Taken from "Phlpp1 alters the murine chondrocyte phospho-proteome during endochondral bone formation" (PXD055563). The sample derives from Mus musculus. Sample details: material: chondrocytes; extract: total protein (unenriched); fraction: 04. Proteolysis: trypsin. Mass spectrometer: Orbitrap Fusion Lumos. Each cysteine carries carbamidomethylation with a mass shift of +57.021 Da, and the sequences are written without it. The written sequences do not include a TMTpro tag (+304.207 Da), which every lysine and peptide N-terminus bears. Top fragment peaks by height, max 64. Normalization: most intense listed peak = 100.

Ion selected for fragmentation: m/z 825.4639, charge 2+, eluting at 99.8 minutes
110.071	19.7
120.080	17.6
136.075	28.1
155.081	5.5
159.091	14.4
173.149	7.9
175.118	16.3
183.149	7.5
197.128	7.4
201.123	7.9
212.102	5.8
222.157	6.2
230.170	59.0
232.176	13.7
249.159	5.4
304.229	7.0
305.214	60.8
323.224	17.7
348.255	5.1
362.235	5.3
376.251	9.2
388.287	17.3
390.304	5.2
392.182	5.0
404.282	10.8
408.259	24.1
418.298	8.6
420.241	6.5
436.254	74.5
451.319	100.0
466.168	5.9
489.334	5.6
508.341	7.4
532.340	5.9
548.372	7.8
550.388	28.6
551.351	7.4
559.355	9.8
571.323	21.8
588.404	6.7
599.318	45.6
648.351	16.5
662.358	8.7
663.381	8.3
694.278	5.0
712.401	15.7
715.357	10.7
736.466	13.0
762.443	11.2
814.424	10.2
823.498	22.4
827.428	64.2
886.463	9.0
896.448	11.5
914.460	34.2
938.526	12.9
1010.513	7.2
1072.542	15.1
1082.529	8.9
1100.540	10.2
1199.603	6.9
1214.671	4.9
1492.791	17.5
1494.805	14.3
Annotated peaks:
- Y immonium, 136.08
- W immonium, 159.09
- tag ion, 305.21
- internal-YID, 392.18
- a1, 408.26
- b1, 436.25
- y1, 451.32
- y2, 550.39
- a2, 571.32
- b2, 599.32
- b3, 712.40
- y3, 736.47
- y4, 823.50
- b4, 827.43
- a5, 886.46
- b5-H2O, 896.45
- b5, 914.46
- y5, 938.53
- a6, 1072.54
- b6-H2O, 1082.53
- b6, 1100.54
- b7, 1199.60
- y7, 1214.67
ID: MYIDSWVK
Posterior probability: 0.99
Modified residues: only the fixed ones
Molecular formula: C65[13C]14H122N12[15N]4O19S
Intensity explained: 59%
Bond coverage: 7 of 7
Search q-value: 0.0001
Protein: Interferon-related developmental regulator 1 (Ifrd1, P19182)
Location: 361-368
Order not shown by the fragments: none